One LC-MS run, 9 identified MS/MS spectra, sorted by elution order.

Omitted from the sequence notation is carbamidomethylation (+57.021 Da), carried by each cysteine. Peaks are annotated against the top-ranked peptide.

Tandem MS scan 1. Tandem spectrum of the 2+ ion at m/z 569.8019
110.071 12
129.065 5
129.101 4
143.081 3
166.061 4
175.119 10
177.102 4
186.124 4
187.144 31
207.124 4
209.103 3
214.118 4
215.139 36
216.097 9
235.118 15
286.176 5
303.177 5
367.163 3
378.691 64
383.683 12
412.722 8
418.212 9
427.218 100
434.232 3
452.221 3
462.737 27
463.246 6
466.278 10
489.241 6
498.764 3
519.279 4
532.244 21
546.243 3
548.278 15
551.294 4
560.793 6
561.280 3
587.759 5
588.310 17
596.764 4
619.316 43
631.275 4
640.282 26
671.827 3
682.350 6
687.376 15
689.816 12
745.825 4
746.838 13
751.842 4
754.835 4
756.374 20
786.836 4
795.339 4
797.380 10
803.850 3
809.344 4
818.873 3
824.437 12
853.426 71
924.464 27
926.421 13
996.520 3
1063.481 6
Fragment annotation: 110.071 = immonium H; 143.081 = b(2); 175.119 = y(1); 186.124 = a(3); 214.118 = b(3); 303.177 = y(2); 412.722 = y(7)++; 452.221 = b(5); 463.246 = y(8)++; 489.241 = y(4); 498.764 = y(9)++; 551.294 = b(6); 560.793 = prec-H2O++; 588.310 = y(5); 687.376 = y(6); 824.437 = y(7); 996.520 = y(9)
First choice: AAATHVVGEQR (confidence 0.99)
Probably mixed in: TLAPHANSTAR (2+), giving 215.139 = b(2); 286.176 = b(3); 434.232 = y(4); 548.278 = y(5); 619.316 = y(6); 756.374 = y(7); 853.426 = y(8); 924.464 = y(9)

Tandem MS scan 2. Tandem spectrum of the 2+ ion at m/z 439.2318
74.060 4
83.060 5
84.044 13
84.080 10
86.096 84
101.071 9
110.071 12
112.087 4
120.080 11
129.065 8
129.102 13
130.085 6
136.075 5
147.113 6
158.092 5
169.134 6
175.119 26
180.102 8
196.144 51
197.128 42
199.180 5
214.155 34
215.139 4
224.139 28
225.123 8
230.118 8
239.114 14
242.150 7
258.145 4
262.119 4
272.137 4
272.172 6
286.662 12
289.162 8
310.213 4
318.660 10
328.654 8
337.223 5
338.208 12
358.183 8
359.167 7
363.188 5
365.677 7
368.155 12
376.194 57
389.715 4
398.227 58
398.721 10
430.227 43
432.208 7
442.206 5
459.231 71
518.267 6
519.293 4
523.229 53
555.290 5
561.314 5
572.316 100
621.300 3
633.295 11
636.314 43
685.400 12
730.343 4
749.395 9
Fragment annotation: 84.044 = immonium Q-NH3; 86.096 = immonium L/I; 101.071 = a(1); 112.087 = immonium R-NH3; 158.092 = y(1)-NH3; 175.119 = y(1); 214.155 = a(2); 224.139 = b(2)-H2O; 225.123 = b(2)-NH3; 230.118 = y(4)-CH4SO++; 242.150 = b(2); 262.119 = y(4)++; 272.137 = y(2)-NH3; 286.662 = y(5)-CH4SO++; 289.162 = y(2); 318.660 = y(5)++; 337.223 = b(3)-H2O; 338.208 = b(3)-NH3; 358.183 = y(3)-H2O; 359.167 = y(3)-NH3; 376.194 = y(3); 430.227 = prec-H2O++; 459.231 = y(4)-CH4SO; 523.229 = y(4); 572.316 = y(5)-CH4SO; 636.314 = y(5); 685.400 = y(6)-CH4SO; 749.395 = y(6)
First choice: QLLM[Oxidation]SNR (confidence 0.99)

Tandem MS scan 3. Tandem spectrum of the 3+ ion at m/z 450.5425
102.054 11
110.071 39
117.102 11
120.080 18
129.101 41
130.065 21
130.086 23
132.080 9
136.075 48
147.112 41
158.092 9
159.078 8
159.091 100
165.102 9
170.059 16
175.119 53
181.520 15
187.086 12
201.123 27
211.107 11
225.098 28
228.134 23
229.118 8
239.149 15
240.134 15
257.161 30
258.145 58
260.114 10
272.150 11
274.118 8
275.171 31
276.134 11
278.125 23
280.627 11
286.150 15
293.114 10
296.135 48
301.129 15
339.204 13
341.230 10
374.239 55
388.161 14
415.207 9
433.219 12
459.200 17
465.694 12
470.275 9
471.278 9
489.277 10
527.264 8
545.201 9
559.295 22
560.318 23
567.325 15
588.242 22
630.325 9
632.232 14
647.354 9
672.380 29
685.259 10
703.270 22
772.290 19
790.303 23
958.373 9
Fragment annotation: 102.054 = immonium E; 110.071 = immonium H; 129.101 = y(1)-H2O; 130.086 = y(1)-NH3; 136.075 = immonium Y; 147.112 = y(1); 159.078 = b(2); 159.091 = immonium W; 225.098 = int. SH; 228.134 = int. VQ; 257.161 = y(2)-H2O; 258.145 = y(2)-NH3; 272.150 = y(4)-NH3++; 274.118 = int. SW; 275.171 = y(2); 278.125 = b(3)-H2O; 293.114 = int. YE; 296.135 = b(3); 301.129 = int. HY; 374.239 = y(3); 388.161 = int. SHY; 459.200 = b(4); 545.201 = int. HYED; 560.318 = y(4); 588.242 = b(5); 630.325 = y(5)-NH3; 647.354 = y(5); 685.259 = b(6)-H2O; 703.270 = b(6); 772.290 = b(7)-H2O; 790.303 = b(7); 958.373 = b(8)-H2O
First choice: ASHYEDSWVQK (confidence 0.99)

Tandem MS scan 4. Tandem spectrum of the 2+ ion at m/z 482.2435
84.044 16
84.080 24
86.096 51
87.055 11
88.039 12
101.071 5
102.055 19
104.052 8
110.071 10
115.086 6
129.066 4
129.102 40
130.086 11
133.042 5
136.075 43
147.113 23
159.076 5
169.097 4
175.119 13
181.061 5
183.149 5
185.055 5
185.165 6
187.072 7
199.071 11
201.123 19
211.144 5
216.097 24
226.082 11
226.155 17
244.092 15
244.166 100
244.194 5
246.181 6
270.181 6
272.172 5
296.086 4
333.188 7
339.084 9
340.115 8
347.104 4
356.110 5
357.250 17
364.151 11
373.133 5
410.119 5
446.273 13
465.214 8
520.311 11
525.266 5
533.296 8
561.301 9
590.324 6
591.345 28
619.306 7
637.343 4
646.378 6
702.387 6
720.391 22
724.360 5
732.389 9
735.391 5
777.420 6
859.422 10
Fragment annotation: 84.044 = immonium E-H2O; 84.080 = immonium K-NH3; 86.096 = immonium L/I; 87.055 = a(1); 102.055 = immonium E; 129.102 = y(1)-H2O; 130.086 = y(1)-NH3; 136.075 = immonium Y; 147.113 = y(1); 183.149 = int. LP-CO; 211.144 = int. LP; 216.097 = a(2); 226.082 = b(2)-H2O; 226.155 = y(2)-H2O; 244.092 = b(2); 244.166 = y(2); 356.110 = b(3)-NH3; 357.250 = y(3); 364.151 = int. EAY; 373.133 = b(3); 520.311 = y(4); 591.345 = y(5); 702.387 = y(6)-H2O; 720.391 = y(6)
First choice: NEEAYLPK (confidence 0.99)

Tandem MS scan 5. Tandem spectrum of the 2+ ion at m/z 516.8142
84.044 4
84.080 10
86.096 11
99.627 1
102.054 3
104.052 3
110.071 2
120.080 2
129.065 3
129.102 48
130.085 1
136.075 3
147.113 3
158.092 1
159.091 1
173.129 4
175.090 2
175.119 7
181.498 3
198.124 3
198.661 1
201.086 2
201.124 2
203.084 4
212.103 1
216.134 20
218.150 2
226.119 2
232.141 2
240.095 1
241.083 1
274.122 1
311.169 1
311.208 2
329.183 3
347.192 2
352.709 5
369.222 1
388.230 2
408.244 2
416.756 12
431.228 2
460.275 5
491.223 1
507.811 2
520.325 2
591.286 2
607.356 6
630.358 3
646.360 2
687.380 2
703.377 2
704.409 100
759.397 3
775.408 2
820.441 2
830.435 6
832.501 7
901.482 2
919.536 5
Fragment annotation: 84.080 = immonium K-NH3; 86.096 = immonium L/I; 120.080 = immonium F; 158.092 = y(1)-NH3; 173.129 = a(2); 175.119 = y(1); 198.124 = int. SK-H2O; 201.124 = b(2); 216.134 = int. SK; 311.208 = b(3)-H2O; 352.709 = y(6)++; 408.244 = y(7)-NH3++; 416.756 = y(7)++; 431.228 = int. PSFV; 460.275 = y(8)++; 507.811 = prec-H2O++; 520.325 = y(4); 607.356 = y(5); 687.380 = y(6)-NH3; 704.409 = y(6); 832.501 = y(7); 919.536 = y(8)
First choice: LSKPSFVVR (confidence 0.99)

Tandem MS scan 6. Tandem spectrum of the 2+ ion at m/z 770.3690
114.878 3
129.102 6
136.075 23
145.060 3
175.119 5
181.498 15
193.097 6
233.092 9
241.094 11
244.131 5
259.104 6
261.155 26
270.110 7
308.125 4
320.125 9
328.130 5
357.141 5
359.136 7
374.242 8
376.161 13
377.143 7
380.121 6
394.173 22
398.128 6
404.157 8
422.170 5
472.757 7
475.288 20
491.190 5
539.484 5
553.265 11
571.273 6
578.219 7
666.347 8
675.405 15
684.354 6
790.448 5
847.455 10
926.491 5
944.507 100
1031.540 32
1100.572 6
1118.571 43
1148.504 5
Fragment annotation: 129.102 = y(1)-H2O; 136.075 = immonium Y; 145.060 = int. GS; 241.094 = b(4)-H2O; 244.131 = y(2)-NH3; 259.104 = b(4); 261.155 = y(2); 270.110 = int. PGD; 308.125 = int. SGY; 357.141 = int. SPGD; 374.242 = y(3); 394.173 = a(5); 404.157 = b(5)-H2O; 422.170 = b(5); 472.757 = y(9)++; 475.288 = y(4); 491.190 = b(6)-H2O; 571.273 = int. PGDSIT; 578.219 = b(7)-H2O; 675.405 = y(6); 847.455 = y(8); 926.491 = y(9)-H2O; 944.507 = y(9); 1031.540 = y(10); 1118.571 = y(11)
First choice: GGSGYSSPGDSITINK (confidence 0.99)

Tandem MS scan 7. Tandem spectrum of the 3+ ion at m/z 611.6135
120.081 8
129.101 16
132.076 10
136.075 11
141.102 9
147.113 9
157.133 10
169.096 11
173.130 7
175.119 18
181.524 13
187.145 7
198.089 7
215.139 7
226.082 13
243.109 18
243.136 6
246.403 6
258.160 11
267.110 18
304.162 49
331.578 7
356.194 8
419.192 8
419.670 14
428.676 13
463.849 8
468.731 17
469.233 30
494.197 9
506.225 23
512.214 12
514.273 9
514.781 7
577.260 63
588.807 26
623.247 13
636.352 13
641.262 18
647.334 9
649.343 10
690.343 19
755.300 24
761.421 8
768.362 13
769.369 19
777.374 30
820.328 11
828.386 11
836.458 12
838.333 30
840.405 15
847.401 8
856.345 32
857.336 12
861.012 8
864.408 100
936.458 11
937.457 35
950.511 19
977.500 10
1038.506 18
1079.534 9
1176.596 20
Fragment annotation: 175.119 = y(1); 187.145 = int. TL-CO; 215.139 = int. TL; 267.110 = b(2); 304.162 = y(2); 419.192 = y(3); 419.670 = b(8)-H2O++; 428.676 = b(8)++; 494.197 = b(5)-H2O; 506.225 = y(4); 512.214 = b(5); 577.260 = y(5); 623.247 = b(6)-H2O; 641.262 = b(6); 690.343 = y(6); 755.300 = b(7); 777.374 = y(7); 838.333 = b(8)-H2O; 856.345 = b(8); 864.408 = y(8); 977.500 = y(9)
First choice: EHSSAENTLSSLASDER (confidence 0.99)

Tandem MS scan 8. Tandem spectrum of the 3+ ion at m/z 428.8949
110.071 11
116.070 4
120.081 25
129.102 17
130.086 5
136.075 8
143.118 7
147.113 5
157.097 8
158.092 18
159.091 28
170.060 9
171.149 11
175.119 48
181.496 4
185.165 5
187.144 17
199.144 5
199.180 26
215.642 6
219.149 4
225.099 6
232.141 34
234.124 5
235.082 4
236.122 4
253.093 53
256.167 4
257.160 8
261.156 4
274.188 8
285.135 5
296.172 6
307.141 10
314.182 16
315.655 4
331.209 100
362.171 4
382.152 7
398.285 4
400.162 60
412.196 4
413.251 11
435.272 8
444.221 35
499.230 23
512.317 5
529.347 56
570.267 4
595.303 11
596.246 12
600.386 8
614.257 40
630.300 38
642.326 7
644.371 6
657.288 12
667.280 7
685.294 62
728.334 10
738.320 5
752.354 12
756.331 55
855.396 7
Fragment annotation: 110.071 = immonium H; 120.081 = immonium F; 129.102 = int. VG-CO; 157.097 = int. VG; 158.092 = y(1)-NH3; 171.149 = int. VV-CO; 175.119 = y(1); 199.144 = int. VV; 215.642 = y(4)++; 225.099 = a(2); 235.082 = b(2)-H2O; 253.093 = b(2); 256.167 = int. VVG; 257.160 = y(2)-NH3; 274.188 = y(2); 285.135 = int. HF; 314.182 = y(3)-NH3; 331.209 = y(3); 362.171 = int. FVD; 382.152 = b(3)-H2O; 400.162 = b(3); 413.251 = y(4)-NH3; 499.230 = b(4); 512.317 = y(5)-NH3; 529.347 = y(5); 596.246 = b(5)-H2O; 600.386 = y(6); 614.257 = b(5); 667.280 = b(6)-H2O; 685.294 = b(6); 728.334 = a(7); 738.320 = b(7)-H2O; 756.331 = b(7); 855.396 = b(8)
First choice: DHFVDAAVVGVR (confidence 0.99)

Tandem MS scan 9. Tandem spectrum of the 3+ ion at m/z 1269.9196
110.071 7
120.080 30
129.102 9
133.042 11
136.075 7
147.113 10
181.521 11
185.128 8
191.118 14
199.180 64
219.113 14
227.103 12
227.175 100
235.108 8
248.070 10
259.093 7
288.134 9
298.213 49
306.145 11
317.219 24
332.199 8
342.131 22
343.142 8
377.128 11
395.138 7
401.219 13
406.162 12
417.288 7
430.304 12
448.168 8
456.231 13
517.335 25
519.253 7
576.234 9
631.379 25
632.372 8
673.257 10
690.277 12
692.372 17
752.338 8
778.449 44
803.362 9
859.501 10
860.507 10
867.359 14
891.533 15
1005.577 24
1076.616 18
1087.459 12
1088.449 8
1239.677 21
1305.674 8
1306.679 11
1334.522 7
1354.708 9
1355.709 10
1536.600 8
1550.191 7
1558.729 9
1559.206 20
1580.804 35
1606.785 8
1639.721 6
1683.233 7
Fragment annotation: 110.071 = immonium H; 120.080 = immonium F; 129.102 = y(1)-H2O; 133.042 = immonium C(cam); 136.075 = immonium Y; 147.113 = y(1); 185.128 = int. LA; 191.118 = int. AF-CO; 199.180 = a(2); 219.113 = int. AF; 227.103 = int. PE; 227.175 = b(2); 235.108 = int. FS; 248.070 = int. SC; 288.134 = int. AFS-H2O; 298.213 = b(3); 306.145 = int. AFS; 317.219 = y(3); 332.199 = int. LAF; 342.131 = int. PED; 377.128 = int. FSC-H2O; 395.138 = int. FSC; 430.304 = y(4); 517.335 = y(5); 576.234 = int. PEDYA; 631.379 = y(6); 690.277 = int. PEDYAN; 778.449 = y(7); 891.533 = y(8); 1005.577 = y(9); 1076.616 = y(10); 1239.677 = y(11); 1354.708 = y(12); 1355.709 = y(12) isotope; 1550.191 = y(29)-NH3++; 1580.804 = y(14)
First choice: ILAFSCPSSATGNHDGYSTCTPEDYANIFNSLGIK (confidence 0.90)

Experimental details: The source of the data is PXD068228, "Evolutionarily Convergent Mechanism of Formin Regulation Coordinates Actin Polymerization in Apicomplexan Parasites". Organism of origin: Toxoplasma gondii ME49. Conditions of this sample: strain: ME49; extract: in-gel tryptic digest. Cleaved with trypsin. Instrument: Orbitrap Eclipse.